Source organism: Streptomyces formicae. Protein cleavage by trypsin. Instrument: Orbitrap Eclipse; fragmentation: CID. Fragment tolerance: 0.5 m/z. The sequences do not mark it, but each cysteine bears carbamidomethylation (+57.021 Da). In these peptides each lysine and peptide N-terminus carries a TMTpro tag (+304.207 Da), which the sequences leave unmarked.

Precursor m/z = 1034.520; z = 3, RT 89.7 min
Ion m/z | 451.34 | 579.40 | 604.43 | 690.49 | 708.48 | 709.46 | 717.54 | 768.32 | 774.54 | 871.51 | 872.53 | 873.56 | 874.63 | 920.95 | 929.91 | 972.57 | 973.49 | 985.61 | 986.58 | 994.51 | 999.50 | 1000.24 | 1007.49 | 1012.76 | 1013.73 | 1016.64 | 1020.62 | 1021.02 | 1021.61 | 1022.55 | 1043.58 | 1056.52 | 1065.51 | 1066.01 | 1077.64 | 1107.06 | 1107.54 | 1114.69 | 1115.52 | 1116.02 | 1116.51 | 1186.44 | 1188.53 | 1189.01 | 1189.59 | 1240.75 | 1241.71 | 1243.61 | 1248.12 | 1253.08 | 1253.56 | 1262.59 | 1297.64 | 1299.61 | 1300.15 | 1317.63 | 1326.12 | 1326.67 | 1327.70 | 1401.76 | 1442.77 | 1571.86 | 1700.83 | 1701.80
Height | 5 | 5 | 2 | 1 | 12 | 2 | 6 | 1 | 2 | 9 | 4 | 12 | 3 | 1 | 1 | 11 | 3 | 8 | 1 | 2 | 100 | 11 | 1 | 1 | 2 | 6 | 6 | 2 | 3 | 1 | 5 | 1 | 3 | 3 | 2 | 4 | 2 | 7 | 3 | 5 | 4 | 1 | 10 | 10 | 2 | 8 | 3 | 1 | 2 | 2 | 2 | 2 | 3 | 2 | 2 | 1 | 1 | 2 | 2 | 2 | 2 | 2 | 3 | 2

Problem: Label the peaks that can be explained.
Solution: 451.34 -> y1 +K; 579.40 -> y2 +Q; 708.48 -> y3 +E; 871.51 -> y4 +Y; 972.57 -> y5 +T; 1043.58 -> y6 +A; 1114.69 -> y7 +A; 1401.76 -> y10 +GTE; 604.43 -> b3 +LDA; 717.54 -> b4 +I; 774.54 -> b5 +G; 873.56 -> b6 +V; 1020.62 -> b7 +F; 1077.64 -> b8 +G; 1240.75 -> b9 +Y; 1442.77 -> b11 +SD; 1571.86 -> b12 +E; 1700.83 -> b13 +E; 1065.51 -> b18 2+; 1116.02 -> b19 2+ +T; 985.61 -> b16-H2O 2+; 1021.02 -> b17-H2O 2+; 1188.53 -> b20-H2O 2+; 709.46 -> y3 iso1; 872.53 -> y4 iso1; 874.63 -> b6 iso1; 973.49 -> y5 iso1; 1115.52 -> y7 iso1; 1241.71 -> b9 iso1; 1701.80 -> b13 iso1

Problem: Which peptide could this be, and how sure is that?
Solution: LDAIGVFGYSDEEGTEAATYEQK
Match probability: 99%

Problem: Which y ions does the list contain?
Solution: y1, y2, y3, y4, y5, y6, y7 and y10.